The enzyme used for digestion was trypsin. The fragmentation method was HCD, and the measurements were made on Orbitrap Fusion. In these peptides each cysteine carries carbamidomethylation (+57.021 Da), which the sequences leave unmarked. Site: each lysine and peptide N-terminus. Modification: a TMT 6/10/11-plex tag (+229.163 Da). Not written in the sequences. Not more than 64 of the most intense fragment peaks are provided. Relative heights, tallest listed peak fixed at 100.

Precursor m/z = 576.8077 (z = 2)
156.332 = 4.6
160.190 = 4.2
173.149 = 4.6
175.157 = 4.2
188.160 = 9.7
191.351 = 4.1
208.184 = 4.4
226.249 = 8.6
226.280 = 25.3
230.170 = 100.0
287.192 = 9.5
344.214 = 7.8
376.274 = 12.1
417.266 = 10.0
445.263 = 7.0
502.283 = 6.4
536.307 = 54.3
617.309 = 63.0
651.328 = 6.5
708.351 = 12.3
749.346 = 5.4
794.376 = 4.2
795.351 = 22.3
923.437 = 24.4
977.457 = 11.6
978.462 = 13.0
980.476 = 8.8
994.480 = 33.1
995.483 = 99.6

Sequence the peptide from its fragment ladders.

Precursor: m/z 576.8077; charge: 2+; neutral mass: 1151.601 Da.

The y-ion series, read from the C-terminus, with a start of 19.018 (water plus a proton):
y1 376.274: +357.256 = K(+229.16)
y2 536.307: +160.033 = C(+57.02)
y3 651.328: +115.021 = D
y4 708.351: +57.023 = G
Delta mass, final y ion to intact peptide (MH+): 444.26 = a gap that may be N + T, or Q + S, after taking off the terminal +229.16 (this step gives no order)

For the b series, read from the N-terminus and start from a proton (1.007):
b1 287.192: +286.185 = G with the terminal +229.16
b2 344.214: +57.022 = G
b3 445.263: +101.049 = T
b4 502.283: +57.020 = G
b5 617.309: +115.026 = D
Gap from the last b ion to MH+ - H2O: 517.29 = a gap that may be C(+57.02) + K(+229.16) (this step gives no order)

The matched peptide reads GGTGDCK and has a calculated mass of 1151.601 Da.

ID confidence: high, 99%
Explained peaks: 376.274 is y1; 536.307 is y2; 651.328 is y3; 708.351 is y4; 287.192 is b1; 344.214 is b2; 445.263 is b3; 502.283 is b4; 617.309 is b5; 417.266 is a3; 230.170 is whole tag